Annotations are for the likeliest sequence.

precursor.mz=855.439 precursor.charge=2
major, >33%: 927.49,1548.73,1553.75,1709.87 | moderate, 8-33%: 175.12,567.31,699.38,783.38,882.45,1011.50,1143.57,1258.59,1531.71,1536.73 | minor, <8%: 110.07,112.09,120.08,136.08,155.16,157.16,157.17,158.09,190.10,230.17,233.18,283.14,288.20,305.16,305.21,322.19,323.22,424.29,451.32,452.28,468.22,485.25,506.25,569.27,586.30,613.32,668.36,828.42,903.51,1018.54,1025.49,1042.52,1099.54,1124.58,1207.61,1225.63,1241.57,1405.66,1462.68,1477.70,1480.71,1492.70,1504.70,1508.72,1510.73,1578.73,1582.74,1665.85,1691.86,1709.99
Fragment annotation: 175.12 [y1], 322.19 [y2], 485.25 [y3], 586.30 [y4], 699.38 [y5], 828.42 [y6], 927.49 [y7], 1042.52 [y8], 1143.57 [y9], 1258.59 [y10], 452.28 [b1], 567.31 [b2], 668.36 [b3], 783.38 [b4], 882.45 [b5], 1011.50 [b6], 1124.58 [b7], 1225.63 [b8], 158.09 [y1-NH3], 305.16 [y2-NH3], 468.22 [y3-NH3], 569.27 [y4-NH3], 1025.49 [y8-NH3], 1241.57 [y10-NH3], 1207.61 [b8-H2O], 424.29 [a1], 1709.87 [precursor], 112.09 [imm(R-NH3)], 120.08 [imm(F)], 136.08 [imm(Y)], 305.21 [cleaved tag]
Plausible peptides:
1) (tmtpro)-FDTDVELTYFR [99%]
Calculated mass: 1708.8633 Da
Cleavages seen: 10 of 10
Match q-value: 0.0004
Source protein: Cytoplasmic aconitate hydratase (ACO1, A0A9F2R205)
Protein's organism: Python bivittatus
Neutral mass: 1708.863 Da
Residues the ladder does not order: none

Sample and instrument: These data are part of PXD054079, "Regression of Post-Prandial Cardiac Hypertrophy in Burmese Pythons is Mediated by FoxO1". Sampled organism(s): Python bivittatus. The study asks how post-prandial cardiac hypertrophy in Burmese pythons regresses during fasting after a meal. Python ventricular tissue from several feeding timepoints (2 pythons per timepoint, 2 preparations per ventricle) was profiled by TMT-based proteomics alongside transcriptomics, and FoxO1 function was tested in cultured cardiomyocytes treated with post-fed python plasma. Enzyme: trypsin. MS instrument: Q Exactive HF-X. These are deconvoluted peaks, so an ion of higher charge, the precursor included, can appear at its 1+ m/z.